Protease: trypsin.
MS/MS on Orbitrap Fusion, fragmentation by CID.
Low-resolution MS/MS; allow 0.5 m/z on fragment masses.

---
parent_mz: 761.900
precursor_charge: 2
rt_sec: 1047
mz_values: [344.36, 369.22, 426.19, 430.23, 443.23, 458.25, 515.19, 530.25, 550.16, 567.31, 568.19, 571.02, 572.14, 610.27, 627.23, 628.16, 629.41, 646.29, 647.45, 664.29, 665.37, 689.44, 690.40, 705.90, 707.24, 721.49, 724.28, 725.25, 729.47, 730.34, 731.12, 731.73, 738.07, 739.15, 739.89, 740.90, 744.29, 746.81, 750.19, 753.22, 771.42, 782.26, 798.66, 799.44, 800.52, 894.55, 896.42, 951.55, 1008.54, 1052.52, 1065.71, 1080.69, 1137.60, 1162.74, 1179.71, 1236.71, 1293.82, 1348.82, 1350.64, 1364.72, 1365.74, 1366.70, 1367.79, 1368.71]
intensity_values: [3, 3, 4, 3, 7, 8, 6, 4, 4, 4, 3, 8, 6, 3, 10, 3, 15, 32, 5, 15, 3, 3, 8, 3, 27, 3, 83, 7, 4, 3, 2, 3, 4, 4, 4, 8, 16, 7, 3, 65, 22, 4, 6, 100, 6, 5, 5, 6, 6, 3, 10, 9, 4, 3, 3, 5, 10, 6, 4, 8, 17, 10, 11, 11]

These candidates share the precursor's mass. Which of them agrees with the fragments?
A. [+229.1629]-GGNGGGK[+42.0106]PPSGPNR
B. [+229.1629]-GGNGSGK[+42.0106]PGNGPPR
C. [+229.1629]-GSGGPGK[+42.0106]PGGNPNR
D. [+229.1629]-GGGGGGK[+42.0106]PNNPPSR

Answer A: [+229.1629]-GGNGGGK[+42.0106]PPSGPNR.

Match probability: 99%
Assigned peaks:
- b7, 799.44
- y7, 724.28
- parent-18^2+, 753.22
- y7-17, 707.24
- a7, 771.42
- b6, 629.41
- y11, 1065.71
- y6, 627.23
- b10, 1080.69
- b3, 458.25
- y4, 443.23
- y7 isotope, 725.25
- b13, 1348.82
- y10, 1008.54
- b7 isotope, 800.52
- b4, 515.19
- y9, 951.55
- y13, 1236.71
- y8, 894.55
- b8, 896.42
- b11, 1137.60
- b7-17, 782.26
- y4-17, 426.19
- y5, 530.25
- y12, 1179.71
- a3, 430.23
- b2, 344.36
- y3-17, 369.22
- y6 isotope, 628.16